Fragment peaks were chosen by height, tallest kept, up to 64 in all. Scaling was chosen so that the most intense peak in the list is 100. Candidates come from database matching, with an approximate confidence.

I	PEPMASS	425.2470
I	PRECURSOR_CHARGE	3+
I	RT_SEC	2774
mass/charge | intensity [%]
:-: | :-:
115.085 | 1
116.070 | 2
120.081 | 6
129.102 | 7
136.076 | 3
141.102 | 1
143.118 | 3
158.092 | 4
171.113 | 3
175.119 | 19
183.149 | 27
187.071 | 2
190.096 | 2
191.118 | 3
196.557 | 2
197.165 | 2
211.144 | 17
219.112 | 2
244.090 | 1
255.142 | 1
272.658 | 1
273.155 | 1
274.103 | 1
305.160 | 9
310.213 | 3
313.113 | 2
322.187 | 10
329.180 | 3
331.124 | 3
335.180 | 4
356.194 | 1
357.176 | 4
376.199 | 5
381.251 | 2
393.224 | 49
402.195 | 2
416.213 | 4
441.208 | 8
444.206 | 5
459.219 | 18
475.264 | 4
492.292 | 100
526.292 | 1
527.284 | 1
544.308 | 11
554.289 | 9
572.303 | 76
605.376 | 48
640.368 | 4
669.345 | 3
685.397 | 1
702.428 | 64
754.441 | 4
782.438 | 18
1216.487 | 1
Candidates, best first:
1. KSGEGLPLVAFR (very high, 99%)
Modified residues: none
Molecular formula: C58H96N16O16
Precursor error: +0.1 ppm
Protein: Glutamate decarboxylase (SMACR_12755, A0A8S8ZNC3)
Location: 393-404
Species: Sordaria macrospora
Order taken from the database: K1-G3
Assigned peaks:
  120.08 imm(F)
  143.12 GL-CO internal
  158.09 y1-NH3
  171.11 GL internal
  175.12 y1
  183.15 LP-CO internal
  187.07 GE internal
  191.12 AF-CO internal
  211.14 LP internal
  219.11 AF internal
  244.09 GEG internal
  255.14 b3-H2O
  273.16 b3
  274.10 SGE internal
  305.16 y2-NH3
  310.21 PLV internal
  322.19 y2
  331.12 SGEG internal
  335.18 b7^2+
  357.18 GEGL internal
  376.20 y3-NH3
  381.25 GLPL internal
  393.22 y3
  402.20 b4
  441.21 b5-H2O
  459.22 b5
  475.26 y4-NH3
  492.29 y4
  544.31 a6
  554.29 b6-H2O
  572.30 b6
  605.38 y5
  685.40 y6-NH3
  702.43 y6
  754.44 a8
  782.44 b8

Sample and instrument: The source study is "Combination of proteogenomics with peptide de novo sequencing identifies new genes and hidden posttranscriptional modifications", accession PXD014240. organism=Sordaria macrospora. Experimental condition: strain: R19027 (wild type); genotype: wild type; genome: PRJNA391581; material: mycelium; time: 7 days; medium: BMM liquid medium; method: trypsin digestion, pH 8. Protease used: trypsin.